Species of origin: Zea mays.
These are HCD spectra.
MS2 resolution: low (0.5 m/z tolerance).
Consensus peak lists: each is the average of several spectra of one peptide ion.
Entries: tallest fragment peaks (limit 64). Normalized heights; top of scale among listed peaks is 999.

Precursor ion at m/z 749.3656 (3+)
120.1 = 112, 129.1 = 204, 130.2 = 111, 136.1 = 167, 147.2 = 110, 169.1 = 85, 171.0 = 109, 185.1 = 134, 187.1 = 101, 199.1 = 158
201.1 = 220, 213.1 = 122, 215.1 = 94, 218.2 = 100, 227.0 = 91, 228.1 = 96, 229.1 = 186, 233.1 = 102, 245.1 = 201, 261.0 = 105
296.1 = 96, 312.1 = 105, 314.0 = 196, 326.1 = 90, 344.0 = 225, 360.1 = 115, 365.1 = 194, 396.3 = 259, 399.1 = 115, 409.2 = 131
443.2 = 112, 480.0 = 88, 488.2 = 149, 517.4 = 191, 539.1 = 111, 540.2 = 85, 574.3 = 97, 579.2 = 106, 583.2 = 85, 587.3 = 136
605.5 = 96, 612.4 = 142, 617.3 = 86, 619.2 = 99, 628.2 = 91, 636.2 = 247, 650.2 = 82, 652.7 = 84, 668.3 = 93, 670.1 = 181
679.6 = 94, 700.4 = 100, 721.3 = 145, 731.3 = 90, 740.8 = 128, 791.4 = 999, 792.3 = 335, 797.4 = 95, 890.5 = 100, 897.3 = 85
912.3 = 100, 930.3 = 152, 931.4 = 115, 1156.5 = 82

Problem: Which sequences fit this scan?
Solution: EDVVKEDDPTNNVPDTIFAK (near certain)

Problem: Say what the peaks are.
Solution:
mz,ion
120.1,imm(F)
147.2,y1
218.2,y2
227.0,b2-H2O
245.1,b2
326.1,b3-H2O
344.0,b3
365.1,y3
396.3,y7^2
443.2,b4
579.2,y5
791.4,y7
792.3,y7 iso1
890.5,y8
912.3,b8-H2O
930.3,b8
931.4,b8 iso1

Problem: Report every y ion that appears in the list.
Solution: y1, y2, y3, y5, y7 and y8.